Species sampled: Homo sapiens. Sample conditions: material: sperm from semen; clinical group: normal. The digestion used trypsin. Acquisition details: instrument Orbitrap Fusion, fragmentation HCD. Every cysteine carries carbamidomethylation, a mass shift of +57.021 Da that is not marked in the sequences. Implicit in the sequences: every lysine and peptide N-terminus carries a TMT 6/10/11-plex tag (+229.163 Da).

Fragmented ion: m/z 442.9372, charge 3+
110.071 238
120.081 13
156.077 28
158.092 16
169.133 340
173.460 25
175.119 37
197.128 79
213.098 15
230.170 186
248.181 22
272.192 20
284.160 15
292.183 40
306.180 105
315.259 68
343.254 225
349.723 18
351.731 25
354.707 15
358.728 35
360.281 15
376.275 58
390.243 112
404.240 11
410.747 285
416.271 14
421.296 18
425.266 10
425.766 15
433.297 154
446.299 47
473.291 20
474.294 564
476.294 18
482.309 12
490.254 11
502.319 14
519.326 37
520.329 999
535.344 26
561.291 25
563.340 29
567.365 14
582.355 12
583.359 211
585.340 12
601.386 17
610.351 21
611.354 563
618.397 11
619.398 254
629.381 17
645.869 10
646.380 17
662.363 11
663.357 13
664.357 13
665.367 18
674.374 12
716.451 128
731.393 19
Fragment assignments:
376.275,y1
433.297,y2
520.329,y3
619.398,y4
716.451,y5
358.728,y5^2
343.254,b1
474.294,b2
611.354,b3
306.180,b3^2
354.707,b4^2
404.240,b5^2
416.271,y2-17
502.319,y3-18
601.386,y4-18
349.723,y5-18^2
315.259,a1
446.299,a2
583.359,a3
169.133,internal PV-28
197.128,internal PV
284.160,internal PVS
110.071,H immonium
230.170,whole tag
Top candidate: IMHPVSGK (prob. 99%)
Modified residues: only the fixed ones | Theoretical neutral mass: 1325.7895 Da | Bonds covered: 7 of 7 | Protein: ADP-ribose pyrophosphatase, mitochondrial (NUDT9, Q9BW91) | Residues: 187-194 | Organism: Homo sapiens